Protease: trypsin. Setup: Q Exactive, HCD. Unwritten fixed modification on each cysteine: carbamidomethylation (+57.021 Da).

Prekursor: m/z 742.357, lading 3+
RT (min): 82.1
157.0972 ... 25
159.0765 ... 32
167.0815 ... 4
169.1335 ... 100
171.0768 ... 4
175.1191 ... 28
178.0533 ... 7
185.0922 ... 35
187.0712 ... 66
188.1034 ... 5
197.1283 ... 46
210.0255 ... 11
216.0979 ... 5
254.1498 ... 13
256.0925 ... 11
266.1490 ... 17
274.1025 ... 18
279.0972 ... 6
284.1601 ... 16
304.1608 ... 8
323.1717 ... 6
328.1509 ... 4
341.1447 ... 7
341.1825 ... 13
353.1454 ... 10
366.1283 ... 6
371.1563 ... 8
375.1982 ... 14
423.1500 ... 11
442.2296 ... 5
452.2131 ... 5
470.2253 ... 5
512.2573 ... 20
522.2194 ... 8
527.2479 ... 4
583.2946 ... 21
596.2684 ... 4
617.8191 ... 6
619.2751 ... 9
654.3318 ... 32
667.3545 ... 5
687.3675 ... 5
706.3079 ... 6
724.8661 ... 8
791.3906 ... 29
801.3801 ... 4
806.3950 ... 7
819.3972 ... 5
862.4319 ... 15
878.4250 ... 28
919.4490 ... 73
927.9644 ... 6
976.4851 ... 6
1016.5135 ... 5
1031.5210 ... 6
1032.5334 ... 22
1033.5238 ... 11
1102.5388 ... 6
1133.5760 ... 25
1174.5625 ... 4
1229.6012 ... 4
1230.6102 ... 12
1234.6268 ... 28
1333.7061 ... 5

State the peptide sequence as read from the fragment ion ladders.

With a charge of 3+, the precursor at m/z 742.357 amounts to 2224.049 Da as a neutral molecule.

Beginning at water plus a proton (19.018), read the y ions from the C-terminus:
y1 175.1191: +156.1013 = R
y2 304.1608: +129.0417 = E
y3 375.1982: +71.0374 = A
y4 512.2573: +137.0591 = H
y5 583.2946: +71.0373 = A
y6 654.3318: +71.0372 = A
y7 791.3906: +137.0588 = H
y8 862.4319: +71.0413 = A
y9 919.4490: +57.0171 = G
y10 1032.5334: +113.0844 = L/I
y11 1133.5760: +101.0426 = T
y12 1234.6268: +101.0508 = T
y13 1333.7061: +99.0793 = V
The whole peptide (MH+) lies 891.35 above the last y ion, matching a gap that this step does not resolve

Stepping through the b ions from the N-terminus, beginning from a proton (1.007):
b? 187.0712: +186.0639 = a gap that could be W, or A + D, or E + G
b? 274.1025: +87.0313 = S
b? 371.1563: +97.0538 = P
b? 470.2253: +99.0690 = V
b? 527.2479: +57.0226 = G

Joining the ladders at b 527.2479 and y 1333.7061: 365.11 = a gap that this step does not resolve

Sequence with mass gaps: [186.0639]SPVG[365.11]VTTLGAHAAHAER. Any L could be I.

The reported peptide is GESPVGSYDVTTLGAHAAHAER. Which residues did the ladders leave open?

The gap of 186.0639 is GE, calculated 186.064.
The gap of 365.11 is SYD, calculated 365.122.
Its calculated mass is 2224.051 Da, and the precursor gives 2224.049.

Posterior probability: 0.99
Marked peaks: PV-CO internal at 169.1335, y9 at 919.4490, b2 at 187.0712, PV internal at 197.1283, SP internal at 185.0922, y6 at 654.3318, a2 at 159.0765, y7 at 791.3906, y12 at 1234.6268, y17²⁺ at 878.4250, y1 at 175.1191, VG internal at 157.0972, y11 at 1133.5760, y10 at 1032.5334, y5 at 583.2946, y4 at 512.2573, b3 at 274.1025, SPV-H2O internal at 266.1490, SPV internal at 284.1601, y8 at 862.4319, y3 at 375.1982, PVG internal at 254.1498, SPVG internal at 341.1825, b3-H2O at 256.0925, GSYD internal at 423.1500, b4-H2O at 353.1454, PVGSYD internal at 619.2751, b4 at 371.1563, y14²⁺ at 724.8661, y2 at 304.1608, y15²⁺ at 806.3950, YD internal at 279.0972, y19²⁺ at 976.4851, y12²⁺ at 617.8191, y18²⁺ at 927.9644, SYD internal at 366.1283, b5-H2O at 452.2131, y13²⁺ at 667.3545, y3²⁺ at 188.1034, y13 at 1333.7061, b5 at 470.2253, a5 at 442.2296, b6 at 527.2479, SP-H2O internal at 167.0815, b7-H2O at 596.2684